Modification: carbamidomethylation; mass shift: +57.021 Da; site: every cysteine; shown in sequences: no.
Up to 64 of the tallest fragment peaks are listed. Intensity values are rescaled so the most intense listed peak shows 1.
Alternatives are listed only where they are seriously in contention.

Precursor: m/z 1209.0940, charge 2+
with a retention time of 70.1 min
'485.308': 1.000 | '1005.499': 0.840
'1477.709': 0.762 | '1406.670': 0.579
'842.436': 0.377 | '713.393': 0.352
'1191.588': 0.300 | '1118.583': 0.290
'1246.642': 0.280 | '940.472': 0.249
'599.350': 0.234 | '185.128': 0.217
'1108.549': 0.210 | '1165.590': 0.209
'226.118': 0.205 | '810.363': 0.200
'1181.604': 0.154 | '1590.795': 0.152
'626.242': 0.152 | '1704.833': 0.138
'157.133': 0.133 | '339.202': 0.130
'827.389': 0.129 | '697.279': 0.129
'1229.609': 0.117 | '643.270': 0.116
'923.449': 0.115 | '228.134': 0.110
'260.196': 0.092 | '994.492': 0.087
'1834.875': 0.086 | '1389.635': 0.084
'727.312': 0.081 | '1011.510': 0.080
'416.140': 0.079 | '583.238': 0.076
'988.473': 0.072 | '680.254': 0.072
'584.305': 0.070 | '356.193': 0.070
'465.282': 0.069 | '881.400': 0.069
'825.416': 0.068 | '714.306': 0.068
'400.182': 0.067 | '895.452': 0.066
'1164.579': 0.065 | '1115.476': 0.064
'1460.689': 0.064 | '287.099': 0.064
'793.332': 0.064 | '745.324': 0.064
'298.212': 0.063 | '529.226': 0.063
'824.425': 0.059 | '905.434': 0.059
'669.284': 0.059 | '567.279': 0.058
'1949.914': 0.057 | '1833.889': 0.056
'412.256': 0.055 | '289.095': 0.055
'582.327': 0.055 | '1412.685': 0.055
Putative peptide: ALINGDENLACQIYENNPQLK - 99%
Modifications: only the fixed ones
Elemental formula: C103H165N29O36S
Calculated monoisotopic mass: 2416.1693 Da
Precursor mass error: +1.7 ppm
Share of listed intensity explained: 77%
Bonds covered: 16 of 20
Neutral mass: 2416.173 Da
Peak identities:
'485.308': 1.000 y4 | '1005.499': 0.840 y8
'1477.709': 0.762 y12 | '1406.670': 0.579 y11
'842.436': 0.377 y7 | '713.393': 0.352 y6
'1191.588': 0.300 ? | '1118.583': 0.290 y9
'1246.642': 0.280 y10 | '940.472': 0.249 b9
'599.350': 0.234 y5 | '185.128': 0.217 b2
'1108.549': 0.210 ? | '1165.590': 0.209 ?
'226.118': 0.205 PQ internal | '810.363': 0.200 b8-NH3
'1181.604': 0.154 ? | '1590.795': 0.152 y13
'626.242': 0.152 ? | '1704.833': 0.138 y14
'157.133': 0.133 a2 | '339.202': 0.130 PQL internal
'827.389': 0.129 b8 | '697.279': 0.129 ?
'1229.609': 0.117 y10-NH3 | '643.270': 0.116 ?
'923.449': 0.115 b9-NH3 | '228.134': 0.110 IN internal
'260.196': 0.092 y2 | '994.492': 0.087 b10-NH3
'1834.875': 0.086 ? | '1389.635': 0.084 y11-NH3
'727.312': 0.081 ? | '1011.510': 0.080 b10
'416.140': 0.079 NGDE internal | '583.238': 0.076 ?
'988.473': 0.072 y8-NH3 | '680.254': 0.072 ?
'584.305': 0.070 b6 | '356.193': 0.070 ?
'465.282': 0.069 ? | '881.400': 0.069 ?
'825.416': 0.068 y7-NH3 | '714.306': 0.068 ?
'400.182': 0.067 INGD internal | '895.452': 0.066 ?
'1164.579': 0.065 ? | '1115.476': 0.064 ?
'1460.689': 0.064 y12-NH3 | '287.099': 0.064 NGD internal
'793.332': 0.064 ? | '745.324': 0.064 ?
'298.212': 0.063 b3 | '529.226': 0.063 ?
'824.425': 0.059 y7-H2O | '905.434': 0.059 ?
'669.284': 0.059 ? | '567.279': 0.058 b6-NH3
'1949.914': 0.057 ? | '1833.889': 0.056 y15
'412.256': 0.055 b4 | '289.095': 0.055 CQ internal
'582.327': 0.055 y5-NH3 | '1412.685': 0.055 b13

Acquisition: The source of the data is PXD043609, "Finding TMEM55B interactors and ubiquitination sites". The sample was taken from Homo sapiens. The study asks how the lysosomal protein TMEM55B coordinates cellular responses to oxidative stress. GFP-tagged TMEM55B (wild type or the PPXY-motif mutant P66A) was immunoprecipitated from U2OS cells treated with or without sodium arsenite, and the interactors and ubiquitination sites of TMEM55B were identified by mass spectrometry. Conditions of this sample: strain: U2OS; material: cells; genotype: overexpression of TMEM55B-GFP; extract: GFP immunoprecipitation, gel bands. The sample was digested using trypsin. Setup: Orbitrap Fusion Lumos, HCD.